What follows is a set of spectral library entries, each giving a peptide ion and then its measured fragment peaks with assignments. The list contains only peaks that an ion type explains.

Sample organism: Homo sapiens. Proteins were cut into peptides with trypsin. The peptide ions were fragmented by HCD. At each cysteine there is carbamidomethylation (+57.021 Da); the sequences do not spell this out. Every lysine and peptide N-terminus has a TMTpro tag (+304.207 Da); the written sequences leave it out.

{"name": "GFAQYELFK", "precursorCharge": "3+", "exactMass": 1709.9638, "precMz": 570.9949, "mz_array": [120.081, 136.075, 265.118, 293.112, 299.698, 305.215, 362.237, 451.319, 509.303, 552.346, 580.340, 598.386, 680.405, 708.397, 711.472, 871.464, 1000.504], "intensity_array": [24, 100, 7, 9, 4, 10, 5, 47, 34, 5, 38, 43, 7, 64, 12, 8, 9], "ion": ["imm. F", "imm. Y", "internal YE-CO", "internal YE", "y2++", "tag ion", "b1", "y1", "b2", "a3", "b3", "y2", "a4", "b4", "y3", "b5", "b6"]}
P(correct): 0.99

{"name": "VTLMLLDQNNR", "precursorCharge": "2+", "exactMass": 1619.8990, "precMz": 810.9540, "mz_array": [112.087, 158.092, 175.119, 272.135, 305.215, 376.289, 386.178, 404.285, 505.332, 513.252, 514.234, 531.262, 618.416, 646.288, 749.455, 862.538, 872.455, 975.623, 1003.494, 1090.654, 1116.579, 1217.627, 1446.777], "intensity_array": [8, 9, 41, 6, 27, 19, 7, 30, 13, 9, 9, 100, 22, 11, 29, 18, 9, 6, 16, 13, 11, 31, 7], "ion": ["imm. R-NH3", "y1-NH3", "y1", "y2-NH3", "tag ion", "a1", "y3-NH3", "b1", "b2", "y4-H2O", "y4-NH3", "y4", "b3", "y5", "b4", "b5", "y7", "b6", "y8", "b7", "y9", "y10", "b10"]}
P(correct): 0.99